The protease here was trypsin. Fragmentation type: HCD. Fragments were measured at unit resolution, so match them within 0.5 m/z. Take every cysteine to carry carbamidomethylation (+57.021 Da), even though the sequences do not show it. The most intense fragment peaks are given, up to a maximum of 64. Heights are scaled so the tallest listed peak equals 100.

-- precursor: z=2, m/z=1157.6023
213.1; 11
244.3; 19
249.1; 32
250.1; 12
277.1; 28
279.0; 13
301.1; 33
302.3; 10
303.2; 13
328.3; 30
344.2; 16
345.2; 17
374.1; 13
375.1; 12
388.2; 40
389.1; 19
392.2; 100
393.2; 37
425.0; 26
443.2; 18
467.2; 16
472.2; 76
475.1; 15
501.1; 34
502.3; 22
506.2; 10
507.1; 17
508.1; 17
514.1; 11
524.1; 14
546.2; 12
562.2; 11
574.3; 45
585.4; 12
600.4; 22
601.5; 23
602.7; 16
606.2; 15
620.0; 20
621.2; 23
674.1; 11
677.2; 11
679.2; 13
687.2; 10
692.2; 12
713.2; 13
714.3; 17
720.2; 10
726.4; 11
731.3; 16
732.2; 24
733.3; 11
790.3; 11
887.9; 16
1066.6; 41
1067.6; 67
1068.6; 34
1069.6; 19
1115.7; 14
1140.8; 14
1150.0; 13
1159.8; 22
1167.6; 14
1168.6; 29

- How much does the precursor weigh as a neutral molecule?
  2313.190 Da, where the mass equals 2 times (m/z − 1.00728).

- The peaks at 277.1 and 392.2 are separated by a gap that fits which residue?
  The distance between the peaks is 115.1, which fits the residue mass of aspartate (D), 115.0.

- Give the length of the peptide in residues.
  Peptide length = 21 residues.

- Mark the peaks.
  249.1 (a2); 277.1 (b2); 301.1 (y3); 374.1 (b3-H2O); 388.2 (y4); 392.2 (b3); 393.2 (b3 iso1); 501.1 (y5); 600.4 (y6); 713.2 (y7); 790.3 (b7); 1066.6 (y10); 1167.6 (y11)

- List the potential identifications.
  LYDIDVANENTPQQIVISGPK, 0.99

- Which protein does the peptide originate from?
  Polyketide biosynthesis protein PksE (pksE, O34787), residues 144 to 164.